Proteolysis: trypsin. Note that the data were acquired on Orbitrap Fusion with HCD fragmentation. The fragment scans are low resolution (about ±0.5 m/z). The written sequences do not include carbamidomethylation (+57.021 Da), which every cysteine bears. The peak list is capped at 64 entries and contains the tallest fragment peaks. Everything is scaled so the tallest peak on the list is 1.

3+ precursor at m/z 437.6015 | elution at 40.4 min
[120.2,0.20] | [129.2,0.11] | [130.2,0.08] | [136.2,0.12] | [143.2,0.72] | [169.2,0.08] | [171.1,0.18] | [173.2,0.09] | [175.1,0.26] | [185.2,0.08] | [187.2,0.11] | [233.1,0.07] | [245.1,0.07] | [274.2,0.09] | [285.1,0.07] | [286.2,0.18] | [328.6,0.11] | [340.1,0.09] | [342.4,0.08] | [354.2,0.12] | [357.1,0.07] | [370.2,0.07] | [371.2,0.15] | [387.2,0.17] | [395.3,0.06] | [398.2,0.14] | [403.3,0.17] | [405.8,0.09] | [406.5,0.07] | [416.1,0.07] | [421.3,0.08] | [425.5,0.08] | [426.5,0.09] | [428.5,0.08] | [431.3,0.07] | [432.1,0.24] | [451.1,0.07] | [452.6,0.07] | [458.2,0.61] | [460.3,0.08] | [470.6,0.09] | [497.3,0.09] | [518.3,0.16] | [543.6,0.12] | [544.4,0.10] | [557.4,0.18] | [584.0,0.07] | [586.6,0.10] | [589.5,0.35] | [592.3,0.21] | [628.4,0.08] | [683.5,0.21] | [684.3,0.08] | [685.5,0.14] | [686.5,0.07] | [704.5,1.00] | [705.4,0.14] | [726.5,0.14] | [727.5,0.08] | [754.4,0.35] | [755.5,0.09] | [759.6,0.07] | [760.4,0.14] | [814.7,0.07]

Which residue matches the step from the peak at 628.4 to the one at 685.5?
Observed difference: 57.1. Matching residue: glycine (G). Residue mass: 57.0.

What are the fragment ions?
143.2 (b2++), 175.1 (y1), 274.2 (y2), 285.1 (b2), 342.4 (b6++), 387.2 (y3), 398.2 (b3), 458.2 (y4), 497.3 (b4), 557.4 (y5), 628.4 (y6), 683.5 (b6), 684.3 (b6 iso1), 685.5 (y7), 686.5 (y7 iso1), 754.4 (b7), 755.5 (b7 iso1)

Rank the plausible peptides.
{"RQIVEGAVAIVR": "99%"}

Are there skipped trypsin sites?
1 (after R1).

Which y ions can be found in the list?
y1, y2, y3, y4, y5, y6 and y7.

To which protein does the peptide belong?
SPFH domain-containing protein (KEC54_17270, A0AAX3W9V2), residues 261 to 272 (not unique: other genes encoding it, 2).

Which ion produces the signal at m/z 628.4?
The identity of the m/z 628.4 peak is y6: the last 6 residues (AVAIVR), charge 1+.